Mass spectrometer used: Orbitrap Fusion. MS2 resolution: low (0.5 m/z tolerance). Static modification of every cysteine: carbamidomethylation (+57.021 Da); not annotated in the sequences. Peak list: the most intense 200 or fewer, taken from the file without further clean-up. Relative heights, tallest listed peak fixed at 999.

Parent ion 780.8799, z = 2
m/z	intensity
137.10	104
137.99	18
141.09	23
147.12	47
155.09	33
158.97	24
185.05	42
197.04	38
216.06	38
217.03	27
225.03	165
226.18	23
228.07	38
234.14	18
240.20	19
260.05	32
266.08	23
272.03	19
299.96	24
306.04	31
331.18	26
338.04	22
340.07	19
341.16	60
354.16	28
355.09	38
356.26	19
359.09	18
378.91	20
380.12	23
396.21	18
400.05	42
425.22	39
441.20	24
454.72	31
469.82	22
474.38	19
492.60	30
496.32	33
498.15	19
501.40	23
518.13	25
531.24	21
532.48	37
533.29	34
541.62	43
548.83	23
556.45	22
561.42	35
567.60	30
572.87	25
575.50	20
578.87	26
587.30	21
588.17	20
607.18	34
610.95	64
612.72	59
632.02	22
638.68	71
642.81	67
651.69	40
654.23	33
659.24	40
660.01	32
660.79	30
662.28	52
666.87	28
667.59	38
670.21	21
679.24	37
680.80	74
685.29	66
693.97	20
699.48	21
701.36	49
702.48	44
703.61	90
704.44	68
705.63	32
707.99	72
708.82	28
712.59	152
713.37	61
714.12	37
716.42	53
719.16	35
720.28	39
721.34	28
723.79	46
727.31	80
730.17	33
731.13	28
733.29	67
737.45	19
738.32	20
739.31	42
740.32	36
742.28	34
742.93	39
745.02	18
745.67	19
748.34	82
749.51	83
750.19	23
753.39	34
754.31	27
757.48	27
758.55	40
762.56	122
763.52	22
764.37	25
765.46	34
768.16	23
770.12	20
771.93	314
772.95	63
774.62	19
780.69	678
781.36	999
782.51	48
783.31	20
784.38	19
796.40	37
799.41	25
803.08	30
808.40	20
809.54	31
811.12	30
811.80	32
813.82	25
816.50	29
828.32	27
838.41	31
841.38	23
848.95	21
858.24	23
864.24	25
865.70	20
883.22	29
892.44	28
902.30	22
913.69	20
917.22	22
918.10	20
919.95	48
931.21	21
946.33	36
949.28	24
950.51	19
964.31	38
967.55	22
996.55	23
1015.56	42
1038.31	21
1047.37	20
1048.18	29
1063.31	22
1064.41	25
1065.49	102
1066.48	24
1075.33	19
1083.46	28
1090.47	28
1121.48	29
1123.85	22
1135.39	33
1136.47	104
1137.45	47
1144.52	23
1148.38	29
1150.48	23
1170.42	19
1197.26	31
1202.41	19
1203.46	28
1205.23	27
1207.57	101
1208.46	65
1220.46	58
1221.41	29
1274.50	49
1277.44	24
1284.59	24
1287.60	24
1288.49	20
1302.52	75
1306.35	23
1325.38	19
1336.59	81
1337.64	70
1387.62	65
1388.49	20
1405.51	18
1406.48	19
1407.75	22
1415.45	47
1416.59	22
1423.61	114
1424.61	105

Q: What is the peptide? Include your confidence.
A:
#1 HSEAATAQR(+10)EEWK(+8) | almost certain, 99%

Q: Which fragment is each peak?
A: y1 (155.09); y2 (341.16); y5 (765.46); y8 (1065.49); y9 (1136.47); y10 (1207.57); y11 (1336.59); y12 (1423.61); y12(2+) (712.59); b2 (225.03); b3 (354.16); b4 (425.22); b8 (796.40); b11 (1220.46); b12 (1406.48); y1-H2O (137.10); y5-NH3 (748.34); b11-H2O (1202.41); b11-NH3 (1203.46); a2 (197.04); precursor-H2O(2+) (771.93); W immonium (158.97); y8 iso1 (1066.48); y9 iso1 (1137.45); y10 iso1 (1208.46); b11 iso1 (1221.41); y11 iso1 (1337.64); y12 iso1 (1424.61)

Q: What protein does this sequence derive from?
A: Heterogeneous nuclear ribonucleoprotein D0 (HNRNPD, Q14103), residues 86 to 98.